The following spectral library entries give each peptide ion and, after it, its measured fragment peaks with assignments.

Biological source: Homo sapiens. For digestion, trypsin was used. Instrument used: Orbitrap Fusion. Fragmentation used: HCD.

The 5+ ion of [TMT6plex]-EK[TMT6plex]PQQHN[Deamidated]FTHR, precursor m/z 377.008
120.080=11 (imm F)
133.060=8
136.076=6
143.109=17
156.076=5
157.125=12
158.093=7 (y1-NH3)
159.112=5
167.092=6
175.118=33 (y1)
176.160=5
221.103=6
226.270=6
230.170=100 (cleaved tag)
247.197=8
248.180=20
249.098=6
312.179=12 (y2)
330.270=6
331.256=7
344.741=38
349.243=21
358.738=40 (b2 2+)
359.251=21
402.685=5
406.692=5 (y6 2+)
413.222=7 (y3)
415.779=8
428.762=6
433.754=6
442.759=14
457.296=5
471.294=8 (b4 2+)
485.305=6
487.307=9
505.320=12
535.320=5 (b5 2+)
550.785=5
560.286=8 (y4)
675.318=9 (y5)
Match probability: 98%

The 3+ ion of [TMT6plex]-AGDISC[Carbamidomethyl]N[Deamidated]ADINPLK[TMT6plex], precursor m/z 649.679
120.081=26
133.043=21 (imm C(cam))
136.075=14
159.076=13 (N[Deamidated]A-CO internal)
175.119=20
183.149=15
187.071=10 (N[Deamidated]A internal)
201.123=21 (IS internal)
226.280=8
230.170=97 (cleaved tag)
248.180=30
250.118=10
293.709=15 (y3 2+)
301.206=11 (b1)
302.097=14 (N[Deamidated]AD internal)
333.704=15
376.275=100 (y1)
402.263=7
447.314=7
462.129=8 (C[Carbamidomethyl]N[Deamidated]AD internal)
473.254=66 (b3)
489.359=33 (y2)
516.338=7
544.329=9
586.325=12
586.427=69
617.355=9
655.354=12 (b5-H2O)
673.369=33 (b5)
674.381=13
700.456=31 (y4)
756.516=9
783.532=9
784.546=9
805.403=13 (a6)
833.397=19 (b6)
899.575=13
948.431=20 (b7)
1019.450=7
1134.491=39 (b9)
Match probability: 99%

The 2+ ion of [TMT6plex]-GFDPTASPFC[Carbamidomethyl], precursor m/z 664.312
120.080=19 (imm F)
133.043=10 (imm C(cam))
136.075=16
157.097=7 (SP-CO internal)
162.021=11
172.096=5
175.119=5
179.048=53 (y1)
185.091=7 (SP internal)
188.159=4
217.133=44 (PF-CO internal)
226.270=5
230.169=44 (cleaved tag)
245.128=22 (PF internal)
248.180=7
287.191=7 (b1)
326.116=31 (y2)
351.193=6
365.190=6
376.275=18
406.263=7 (a2)
423.168=19 (y3)
434.256=10 (b2)
477.301=5
489.358=6
548.283=5
549.285=100 (b3)
646.341=7 (b4)
703.360=5
719.392=8 (a5)
729.374=11 (b5-H2O)
747.386=17 (b5)
790.428=11 (a6)
818.418=14 (b6)
856.498=4
877.458=8 (a7)
887.445=11 (b7-H2O)
905.451=10 (b7)
917.044=7
917.543=9
Match probability: 99%